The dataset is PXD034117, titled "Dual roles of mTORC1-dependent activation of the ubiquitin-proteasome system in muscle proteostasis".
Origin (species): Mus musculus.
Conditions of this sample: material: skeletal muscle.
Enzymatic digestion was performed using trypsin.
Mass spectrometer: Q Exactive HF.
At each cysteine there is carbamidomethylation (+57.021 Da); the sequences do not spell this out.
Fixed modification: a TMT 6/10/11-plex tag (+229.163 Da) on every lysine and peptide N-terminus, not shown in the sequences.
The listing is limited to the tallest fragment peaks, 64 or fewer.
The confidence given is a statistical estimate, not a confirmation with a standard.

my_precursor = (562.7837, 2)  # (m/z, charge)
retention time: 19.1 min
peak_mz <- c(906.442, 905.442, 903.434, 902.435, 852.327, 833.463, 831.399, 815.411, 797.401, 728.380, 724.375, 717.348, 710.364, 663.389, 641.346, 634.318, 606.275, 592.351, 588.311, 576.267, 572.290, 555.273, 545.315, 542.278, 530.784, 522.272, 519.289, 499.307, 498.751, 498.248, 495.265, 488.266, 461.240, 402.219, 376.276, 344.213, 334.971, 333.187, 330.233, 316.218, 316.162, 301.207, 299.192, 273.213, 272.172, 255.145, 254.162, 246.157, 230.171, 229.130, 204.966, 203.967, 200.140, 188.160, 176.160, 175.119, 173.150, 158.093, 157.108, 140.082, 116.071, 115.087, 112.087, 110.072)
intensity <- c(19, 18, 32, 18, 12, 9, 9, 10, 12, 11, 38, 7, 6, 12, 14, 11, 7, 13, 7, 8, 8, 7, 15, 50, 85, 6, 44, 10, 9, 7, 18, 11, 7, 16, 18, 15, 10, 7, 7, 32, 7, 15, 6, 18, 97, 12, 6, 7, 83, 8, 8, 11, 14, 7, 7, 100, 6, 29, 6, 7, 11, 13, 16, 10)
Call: NM(ox)DVSSAR (prob. 99%)
Mods: oxidation on M2
Chemical formula: C41[13C]4H78N13[15N]O17S
Calculated mass: 1123.5495 Da
Precursor mass error: +3.0 ppm
Matched intensity: 47%
Bonds covered: 6 of 7
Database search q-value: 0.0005
From protein: Guanylate-binding protein 2 (Gbp2, Q9Z0E6)
Observed mass: 1123.553 Da
Annotation: y1 (175.119), precursor-CH4SO(2+) (530.784), cleaved tag (230.171), b3-CH4SO (542.278), y5 (519.289), a1 (316.218), y1-NH3 (158.093), imm. R-NH3 (112.087), b1 (344.213), b4-CH4SO (641.346), b5-CH4SO (728.380), y6 (634.318), b6-CH4SO (815.411), y2-NH3 (229.130), y3-NH3 (316.162), b3 (606.275), y2 (246.157), y3 (333.187), y1-H2O (157.108)